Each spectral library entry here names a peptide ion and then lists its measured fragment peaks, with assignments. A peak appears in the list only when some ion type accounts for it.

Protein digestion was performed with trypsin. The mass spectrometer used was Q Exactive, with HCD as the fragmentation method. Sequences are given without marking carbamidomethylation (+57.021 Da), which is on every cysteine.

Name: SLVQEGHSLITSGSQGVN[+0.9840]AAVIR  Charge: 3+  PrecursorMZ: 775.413
173.13;230(a2) 175.12;236(y1) 201.12;297(b2) 288.20;158(y2) 458.31;144(y4) 529.35;321(y5)
644.37;1000(y6) 734.34;118(b7-NH3) 743.45;250(y7) 791.40;177(b16^2) 800.46;856(y8) 928.52;172(y9)
933.48;121(b9-H2O) 951.49;297(b9) 1015.55;334(y10) 1064.58;443(b10) 1072.57;145(y11) 1159.61;119(y12)
How sure: confident